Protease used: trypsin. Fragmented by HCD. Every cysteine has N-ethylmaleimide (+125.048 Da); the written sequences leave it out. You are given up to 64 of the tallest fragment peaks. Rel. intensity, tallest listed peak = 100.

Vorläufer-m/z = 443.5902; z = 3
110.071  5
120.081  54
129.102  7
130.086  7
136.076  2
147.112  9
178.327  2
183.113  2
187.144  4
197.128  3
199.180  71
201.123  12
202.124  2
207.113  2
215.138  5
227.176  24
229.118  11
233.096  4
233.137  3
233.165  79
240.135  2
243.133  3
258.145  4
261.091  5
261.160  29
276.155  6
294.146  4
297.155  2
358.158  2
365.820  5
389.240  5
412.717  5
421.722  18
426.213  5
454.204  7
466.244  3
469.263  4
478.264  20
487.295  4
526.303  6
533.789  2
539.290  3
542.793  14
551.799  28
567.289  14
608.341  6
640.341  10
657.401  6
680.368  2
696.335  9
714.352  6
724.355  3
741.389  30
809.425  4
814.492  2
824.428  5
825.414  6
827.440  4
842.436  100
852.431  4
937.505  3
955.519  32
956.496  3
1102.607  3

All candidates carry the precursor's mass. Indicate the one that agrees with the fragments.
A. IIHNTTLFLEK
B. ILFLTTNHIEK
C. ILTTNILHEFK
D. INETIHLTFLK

The answer is B. The b and y ion matches total 8 for A, 13 for B, 5 for C and 2 for D.

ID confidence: very strong
Matched peaks: 110.07 = imm(H), 120.08 = imm(F), 129.10 = y1-H2O, 130.09 = y1-NH3, 147.11 = y1, 187.14 = internal LT-CO, 197.13 = internal LT-H2O, 199.18 = a2, 215.14 = internal LT, 227.18 = b2, 233.17 = internal LF-CO, 243.13 = internal IE, 258.15 = y2-H2O, 261.16 = internal LF, 276.16 = y2, 389.24 = y3, 412.72 = y7-H2O++, 421.72 = y7++, 454.20 = internal TTNH, 466.24 = internal TNHI, 469.26 = y8-H2O++, 478.26 = y8++, 526.30 = y4, 542.79 = y9-H2O++, 551.80 = y9++, 608.34 = y10++, 640.34 = y5, 724.36 = y6-NH3, 741.39 = y6, 824.43 = y7-H2O, 825.41 = y7-NH3, 842.44 = y7, 937.51 = y8-H2O, 955.52 = y8